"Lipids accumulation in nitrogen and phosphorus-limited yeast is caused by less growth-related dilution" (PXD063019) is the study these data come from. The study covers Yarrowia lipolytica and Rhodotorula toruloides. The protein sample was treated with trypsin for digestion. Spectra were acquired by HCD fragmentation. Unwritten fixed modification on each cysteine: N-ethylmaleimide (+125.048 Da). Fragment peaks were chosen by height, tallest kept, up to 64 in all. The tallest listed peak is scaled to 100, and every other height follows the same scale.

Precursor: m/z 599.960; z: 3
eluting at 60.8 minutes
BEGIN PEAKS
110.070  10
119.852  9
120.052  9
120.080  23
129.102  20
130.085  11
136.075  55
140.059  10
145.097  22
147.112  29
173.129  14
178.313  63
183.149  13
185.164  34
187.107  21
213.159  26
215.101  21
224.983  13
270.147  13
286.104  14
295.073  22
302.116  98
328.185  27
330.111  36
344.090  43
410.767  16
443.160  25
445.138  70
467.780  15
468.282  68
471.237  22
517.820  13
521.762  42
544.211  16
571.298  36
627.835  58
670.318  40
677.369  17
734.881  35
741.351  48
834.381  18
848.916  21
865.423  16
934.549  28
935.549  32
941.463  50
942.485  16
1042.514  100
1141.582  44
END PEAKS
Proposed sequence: TCDVIVTSLAHDEAAK
Confidence: 0.99
Runners-up: none found
Elemental formula: C76H124N20O28S | Explained intensity: 68% | Order not fixed by the main ion series: S8-L9, H11-E13
Fragment annotation: 110.070 immonium H, 129.102 y1-H2O, 130.085 y1-NH3, 145.097 y3^2+, 147.112 y1, 185.164 internal VI-CO, 187.107 internal DV-CO, 213.159 internal VI, 215.101 internal DV, 302.116 a2, 328.185 internal DVI, 330.111 b2, 344.090 internal CD, 443.160 internal CDV, 445.138 b3, 471.237 y9^2+, 521.762 y10^2+, 544.211 b4, 571.298 y11^2+, 627.835 y12^2+, 670.318 y6, 677.369 y13^2+, 734.881 y14^2+, 741.351 y7, 848.916 y15^2+, 941.463 y9, 1042.514 y10, 1141.582 y11